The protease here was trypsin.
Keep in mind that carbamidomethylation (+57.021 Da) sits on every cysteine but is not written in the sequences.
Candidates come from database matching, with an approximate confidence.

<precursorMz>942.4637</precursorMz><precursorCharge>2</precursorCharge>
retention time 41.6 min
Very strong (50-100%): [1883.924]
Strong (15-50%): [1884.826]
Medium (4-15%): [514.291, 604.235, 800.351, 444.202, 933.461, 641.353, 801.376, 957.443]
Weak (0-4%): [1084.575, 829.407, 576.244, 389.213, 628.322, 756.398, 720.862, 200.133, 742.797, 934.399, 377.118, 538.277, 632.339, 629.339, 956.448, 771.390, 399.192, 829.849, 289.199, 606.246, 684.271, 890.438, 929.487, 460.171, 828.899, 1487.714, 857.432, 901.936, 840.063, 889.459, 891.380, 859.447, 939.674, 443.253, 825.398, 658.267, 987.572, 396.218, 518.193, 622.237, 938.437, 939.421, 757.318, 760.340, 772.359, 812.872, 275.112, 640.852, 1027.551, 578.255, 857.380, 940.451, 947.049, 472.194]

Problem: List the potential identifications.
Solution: NLDTCPVGVATQNPELR
Assignment confidence: 99%

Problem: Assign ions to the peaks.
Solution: 514.291 (y4), 756.398 (y6), 857.432 (y7), 1027.551 (y9), 1084.575 (y10), 640.852 (y12++), 720.862 (y13++), 771.390 (y14++), 828.899 (y15++), 444.202 (b4), 604.235 (b5), 800.351 (b7), 857.380 (b8), 956.448 (b9), 632.339 (y12-NH3++), 684.271 (b6-NH3), 938.437 (b9-H2O), 939.421 (b9-NH3), 576.244 (a5), 772.359 (a7), 933.461 (precursor-H2O++), 1883.924 (precursor)

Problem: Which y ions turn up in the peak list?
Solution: y4, y6, y7, y9, y10, y12, y13, y14 and y15.